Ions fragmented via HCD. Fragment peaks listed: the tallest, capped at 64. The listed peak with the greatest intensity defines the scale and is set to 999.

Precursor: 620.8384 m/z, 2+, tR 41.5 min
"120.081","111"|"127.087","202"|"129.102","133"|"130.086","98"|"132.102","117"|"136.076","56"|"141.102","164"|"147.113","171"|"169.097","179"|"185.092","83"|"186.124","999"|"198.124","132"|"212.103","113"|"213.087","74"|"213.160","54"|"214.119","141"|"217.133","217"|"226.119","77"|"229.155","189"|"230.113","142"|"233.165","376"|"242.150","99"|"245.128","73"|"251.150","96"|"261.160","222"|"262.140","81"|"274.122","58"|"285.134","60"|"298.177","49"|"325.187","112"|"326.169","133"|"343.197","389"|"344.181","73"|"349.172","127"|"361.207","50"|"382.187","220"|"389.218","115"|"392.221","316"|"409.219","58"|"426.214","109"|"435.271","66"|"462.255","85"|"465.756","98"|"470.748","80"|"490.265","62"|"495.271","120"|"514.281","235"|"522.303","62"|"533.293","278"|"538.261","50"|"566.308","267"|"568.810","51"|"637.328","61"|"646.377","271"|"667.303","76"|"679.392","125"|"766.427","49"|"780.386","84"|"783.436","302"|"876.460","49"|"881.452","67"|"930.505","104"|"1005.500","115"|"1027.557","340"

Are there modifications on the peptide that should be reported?
None to report.

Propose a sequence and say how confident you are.
NVPFHLALSDK (confidence 0.99)

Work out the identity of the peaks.
120.08,F immonium
129.10,y1-18
130.09,y1-17
147.11,y1
186.12,a2
214.12,b2
217.13,internal PF-28
245.13,internal PF
251.15,internal HL
262.14,y2
285.13,internal FH
349.17,y3
382.19,internal PFH
392.22,y7^2+
435.27,internal HLAL
462.26,y4
465.76,y8^2+
495.27,internal PFHL
514.28,y9^2+
533.29,y5
566.31,internal PFHLA
646.38,y6
679.39,internal PFHLAL
783.44,y7
930.51,y8
1027.56,y9

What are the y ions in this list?
y1, y2, y3, y4, y5, y6, y7, y8 and y9.